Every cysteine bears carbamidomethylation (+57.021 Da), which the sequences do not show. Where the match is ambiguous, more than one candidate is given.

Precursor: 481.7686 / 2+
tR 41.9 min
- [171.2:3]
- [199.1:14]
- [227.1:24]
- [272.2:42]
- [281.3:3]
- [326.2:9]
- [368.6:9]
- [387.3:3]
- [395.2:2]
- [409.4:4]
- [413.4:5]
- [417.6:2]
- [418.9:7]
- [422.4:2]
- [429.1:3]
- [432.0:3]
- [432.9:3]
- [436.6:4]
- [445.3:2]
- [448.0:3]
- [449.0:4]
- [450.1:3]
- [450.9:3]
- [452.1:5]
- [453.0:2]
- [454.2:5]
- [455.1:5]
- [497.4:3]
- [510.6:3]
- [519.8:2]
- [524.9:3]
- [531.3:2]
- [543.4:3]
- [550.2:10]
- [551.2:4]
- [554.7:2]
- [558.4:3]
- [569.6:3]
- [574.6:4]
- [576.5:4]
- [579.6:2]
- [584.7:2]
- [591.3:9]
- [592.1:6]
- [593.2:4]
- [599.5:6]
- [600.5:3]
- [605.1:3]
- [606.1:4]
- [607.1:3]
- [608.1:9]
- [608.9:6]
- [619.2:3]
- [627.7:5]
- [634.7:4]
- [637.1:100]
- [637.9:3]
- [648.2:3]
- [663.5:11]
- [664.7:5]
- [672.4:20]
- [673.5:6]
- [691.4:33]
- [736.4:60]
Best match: LLVSYDPR
Probability: 0.99
Precursor mass error: -0.7 ppm; Matched intensity: 59%; Bonds covered: 4 of 7; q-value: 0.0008; Neutral mass: 961.523 Da; Order not shown by the fragments: Y5-D6, P7-R8
Fragment assignments:
* 272.2 = y2
* 550.2 = y4
* 637.1 = y5
* 736.4 = y6
* 368.6 = y6^2
* 227.1 = b2
* 326.2 = b3
* 691.4 = b6
* 619.2 = y5-H2O
* 395.2 = b4-H2O
* 558.4 = b5-H2O
* 199.1 = a2
* 551.2 = y4 M+1
* 637.9 = y5 M+1

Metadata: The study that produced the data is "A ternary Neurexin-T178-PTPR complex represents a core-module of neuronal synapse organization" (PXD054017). The study's record names Mus musculus and Rattus norvegicus. Sample conditions: material: brain membrane fraction; genotype: HA-NLGN1 knock-in; treatment: affinity purification with anti-HA-NLGN1; method: Orbitrap Elite, CID top10. The sample was digested using trypsin. MS2 resolution: low (0.5 m/z tolerance).